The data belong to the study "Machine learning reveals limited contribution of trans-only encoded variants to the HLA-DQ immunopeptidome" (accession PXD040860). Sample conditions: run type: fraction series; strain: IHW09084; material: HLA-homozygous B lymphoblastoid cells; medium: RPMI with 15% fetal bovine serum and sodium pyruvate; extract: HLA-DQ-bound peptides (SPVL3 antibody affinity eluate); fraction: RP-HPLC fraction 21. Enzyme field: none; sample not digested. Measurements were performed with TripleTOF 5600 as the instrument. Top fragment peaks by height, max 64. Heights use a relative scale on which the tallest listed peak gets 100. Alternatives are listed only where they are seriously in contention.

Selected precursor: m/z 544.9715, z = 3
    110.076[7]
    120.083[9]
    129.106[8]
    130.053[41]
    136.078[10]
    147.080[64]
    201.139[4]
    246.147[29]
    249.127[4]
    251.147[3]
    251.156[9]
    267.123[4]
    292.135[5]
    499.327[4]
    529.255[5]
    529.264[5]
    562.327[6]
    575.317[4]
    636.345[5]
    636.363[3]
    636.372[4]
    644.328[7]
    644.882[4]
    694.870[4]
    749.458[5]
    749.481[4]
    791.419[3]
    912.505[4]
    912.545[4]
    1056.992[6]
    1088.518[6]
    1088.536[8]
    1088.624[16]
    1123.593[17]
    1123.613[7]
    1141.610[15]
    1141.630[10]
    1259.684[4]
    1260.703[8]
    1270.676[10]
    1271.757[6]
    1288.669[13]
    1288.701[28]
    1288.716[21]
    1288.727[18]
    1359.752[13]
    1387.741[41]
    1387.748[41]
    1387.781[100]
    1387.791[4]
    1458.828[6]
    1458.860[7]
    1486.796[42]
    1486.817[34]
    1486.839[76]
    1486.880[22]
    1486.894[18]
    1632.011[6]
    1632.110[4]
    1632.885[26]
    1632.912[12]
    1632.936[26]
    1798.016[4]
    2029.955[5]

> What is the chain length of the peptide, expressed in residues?
The peptide has 13 residues.

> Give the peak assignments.
immonium F	120.083
immonium Y	136.078
y2	246.147
b4	499.327
b9-H2O²⁺	562.327
y5-H2O	575.317
b10-NH3²⁺	636.345
b5	636.372
b6	749.458
b7	912.545
b9-H2O	1123.613
b9	1141.630
a10	1260.703
b10-H2O	1270.676
b10	1288.701
b11	1387.781
y12-H2O	1486.796
b12	1486.839
parent	1632.912

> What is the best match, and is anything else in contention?
KKEIHLYQTFVVQ
Probability correct: 99%

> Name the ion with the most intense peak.
Ion b11 is the peak at m/z 1387.781: the first 11 residues (KKEIHLYQTFV), charge 1+.

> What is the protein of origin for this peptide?
Cytokine receptor common subunit gamma (IL2RG, P31785), residues 119 to 131.